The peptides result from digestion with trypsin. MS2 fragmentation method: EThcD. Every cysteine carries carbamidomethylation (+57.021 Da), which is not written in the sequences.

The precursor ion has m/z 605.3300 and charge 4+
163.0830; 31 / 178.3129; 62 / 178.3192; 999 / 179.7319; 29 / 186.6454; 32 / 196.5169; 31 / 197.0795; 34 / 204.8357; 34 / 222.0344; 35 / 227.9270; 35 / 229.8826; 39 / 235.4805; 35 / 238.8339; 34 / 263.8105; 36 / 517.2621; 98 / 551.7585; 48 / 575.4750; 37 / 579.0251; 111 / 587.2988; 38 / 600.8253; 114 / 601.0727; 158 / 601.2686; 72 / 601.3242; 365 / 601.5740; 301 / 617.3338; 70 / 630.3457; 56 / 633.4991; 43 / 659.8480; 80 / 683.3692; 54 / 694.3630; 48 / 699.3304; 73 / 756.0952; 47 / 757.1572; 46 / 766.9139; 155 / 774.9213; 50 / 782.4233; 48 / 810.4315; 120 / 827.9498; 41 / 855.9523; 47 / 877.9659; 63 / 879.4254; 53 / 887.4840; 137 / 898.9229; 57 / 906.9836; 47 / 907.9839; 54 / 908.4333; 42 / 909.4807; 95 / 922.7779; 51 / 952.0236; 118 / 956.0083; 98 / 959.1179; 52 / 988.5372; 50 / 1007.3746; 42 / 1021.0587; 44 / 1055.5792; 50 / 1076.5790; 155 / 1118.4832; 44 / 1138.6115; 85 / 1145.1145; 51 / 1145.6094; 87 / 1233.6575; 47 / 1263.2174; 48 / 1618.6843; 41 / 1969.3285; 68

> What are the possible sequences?
1) QHPHIGLSTLTYLFEGVLQHK | 99%

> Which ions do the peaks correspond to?
c4: 517.2621
p-H2O^4+: 600.8253
p-NH3^4+: 601.0727
p-NH3^4+ isotope: 601.3242
p-NH3^4+ 2nd isotope: 601.5740
y10^2+: 617.3338
c5: 630.3457
z11^2+: 659.8480
c12^2+: 683.3692
z13^2+: 766.9139
y13^2+: 774.9213
c15^2+: 877.9659
c8: 887.4840
z17^2+: 952.0236
c17^2+: 956.0083
c9: 988.5372
z9+H: 1055.5792
c19^2+: 1076.5790
c20^2+: 1145.1145
y20^2+: 1145.6094
y10: 1233.6575

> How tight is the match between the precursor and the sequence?
Error +2.2 ppm vs. calculated m/z 605.3287.

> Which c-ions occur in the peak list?
c4, c5, c8, c9, c12, c15, c17, c19 and c20.